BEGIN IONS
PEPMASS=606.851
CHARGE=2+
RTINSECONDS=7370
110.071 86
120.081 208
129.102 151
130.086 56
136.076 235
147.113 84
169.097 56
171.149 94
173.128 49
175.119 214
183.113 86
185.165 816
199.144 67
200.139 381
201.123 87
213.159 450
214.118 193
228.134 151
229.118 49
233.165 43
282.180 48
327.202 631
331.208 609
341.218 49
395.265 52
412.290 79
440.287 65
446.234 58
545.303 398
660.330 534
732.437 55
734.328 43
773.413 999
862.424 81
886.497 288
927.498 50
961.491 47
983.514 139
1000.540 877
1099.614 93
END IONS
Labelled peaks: {"175.119": "y(1)", "185.165": "a(2)", "200.139": "int(NI-CO)", "201.123": "int(ID-CO)", "213.159": "b(2)", "214.118": "int(VN)", "228.134": "int(NI)", "229.118": "int(ID)", "327.202": "b(3)", "331.208": "y(3)", "341.218": "int(NII)", "412.290": "a(4)", "440.287": "b(4)", "446.234": "y(4)", "545.303": "y(5)", "660.330": "y(6)", "773.413": "y(7)", "886.497": "y(8)", "983.514": "y(9)-NH3", "1000.540": "y(9)", "1099.614": "y(10)"}
Putative peptide: IVNIIDVDGVR (confidence 99%)
Formula: C53H93N15O17
Explained intensity: 82%
Backbone bonds with an ion: 9 of 10
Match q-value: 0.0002
Neutral mass: 1211.687 Da

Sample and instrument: The sample: organism: microbial mat metagenome (Epsilon- and Gammaproteobacteria); material: filamentous microbial biofilm; setting: shallow-water marine gas vent, about 3 m depth; extract: total protein, Laemmli buffer and urea, in-gel trypsin digest; method: label-free nanoLC-MS/MS, C18, Q Exactive HF, data-dependent acquisition. The digesting enzyme was trypsin.